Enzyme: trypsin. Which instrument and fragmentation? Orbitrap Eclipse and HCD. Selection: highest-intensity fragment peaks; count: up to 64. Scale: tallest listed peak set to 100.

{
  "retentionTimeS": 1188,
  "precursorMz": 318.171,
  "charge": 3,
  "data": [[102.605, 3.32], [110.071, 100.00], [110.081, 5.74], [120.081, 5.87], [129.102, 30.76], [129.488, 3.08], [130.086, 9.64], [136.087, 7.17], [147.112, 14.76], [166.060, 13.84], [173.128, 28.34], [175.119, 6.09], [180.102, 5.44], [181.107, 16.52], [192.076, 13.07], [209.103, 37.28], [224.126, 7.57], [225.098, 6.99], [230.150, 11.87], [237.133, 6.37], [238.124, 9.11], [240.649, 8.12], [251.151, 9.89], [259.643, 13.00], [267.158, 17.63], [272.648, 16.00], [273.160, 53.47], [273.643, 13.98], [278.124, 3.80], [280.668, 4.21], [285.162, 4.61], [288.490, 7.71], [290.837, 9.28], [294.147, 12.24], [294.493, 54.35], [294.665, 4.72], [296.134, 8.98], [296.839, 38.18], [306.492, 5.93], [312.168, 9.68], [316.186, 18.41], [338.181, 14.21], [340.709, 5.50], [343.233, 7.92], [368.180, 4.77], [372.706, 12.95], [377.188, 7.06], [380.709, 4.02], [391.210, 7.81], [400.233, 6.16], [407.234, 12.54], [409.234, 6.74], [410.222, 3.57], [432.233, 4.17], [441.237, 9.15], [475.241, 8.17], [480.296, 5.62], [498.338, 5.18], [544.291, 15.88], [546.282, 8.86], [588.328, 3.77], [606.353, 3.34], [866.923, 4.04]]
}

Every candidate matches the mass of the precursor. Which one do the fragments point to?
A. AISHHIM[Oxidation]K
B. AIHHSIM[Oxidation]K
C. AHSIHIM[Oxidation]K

Answer: C
Matched b and y ions per candidate: 8 for A, 6 for B and 11 for C.

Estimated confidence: 0.99
Labelled peaks:
147.112 y1 +K
294.147 y2 +M[Oxidation]
407.234 y3 +I
544.291 y4 +H
272.648 y4^2+
372.706 y6^2+ +SI
441.237 y7^2+ +H
294.493 y7^3+
209.103 b2 +AH
296.134 b3 +S
546.282 b5 +IH
273.643 b5^2+
129.102 y1-H2O
130.086 y1-NH3
230.150 y2-CH4SO
343.233 y3-CH4SO
240.649 y4-CH4SO^2+
340.709 y6-CH4SO^2+
409.234 y7-CH4SO^2+
432.233 y7-H2O^2+
278.124 b3-H2O
391.210 b4-H2O
181.107 a2
296.839 prec-CH4SO^3+
312.168 prec-H2O^3+
338.181 internal-HSI
475.241 internal-HSIH
110.071 Imm-H